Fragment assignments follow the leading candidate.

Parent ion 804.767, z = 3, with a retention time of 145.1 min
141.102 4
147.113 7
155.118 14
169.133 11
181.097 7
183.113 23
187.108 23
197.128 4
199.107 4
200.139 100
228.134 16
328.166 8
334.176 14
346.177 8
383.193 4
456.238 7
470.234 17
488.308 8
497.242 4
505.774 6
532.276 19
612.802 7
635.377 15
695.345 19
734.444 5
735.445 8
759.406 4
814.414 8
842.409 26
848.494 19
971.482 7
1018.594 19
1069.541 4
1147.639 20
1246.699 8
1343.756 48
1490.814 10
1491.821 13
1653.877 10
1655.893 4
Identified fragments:
  200.139 a2
  1343.756 y12
  842.409 int(PTFK(+58.01)YF)
  1147.639 y10
  532.276 int(PTFK(+58.01))
  1018.594 y9
  848.494 y7
  228.134 b2
  635.377 y5
  334.176 int(FK(+58.01))
  1491.821 y13 isotope
  169.133 int(PV-28)
  1490.814 y13
  1653.877 y14
  328.166 int(PTF-18)
  488.308 y4
  1246.699 y11
  346.177 int(PTF)
  181.097 int(PT-18)
  147.113 y1
  734.444 y6
  497.242 int(FK(+58.01)Y)
  1069.541 b8
  759.406 b6
  197.128 int(PV)
  199.107 int(PT)
  383.193 int(PVEG)
Suggested sequence: NLPTFK(+58.01)YFPVEGLNVFDLLK (fair)
Neutral mass: 2411.279 Da

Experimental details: Recorded for this sample: organism: Bdellovibrio bacteriovorus; material: cells; extract: whole cell extract; method: Q Exactive, HCD, 120 min gradient. For digestion, trypsin was used. Fragmentation mode: HCD.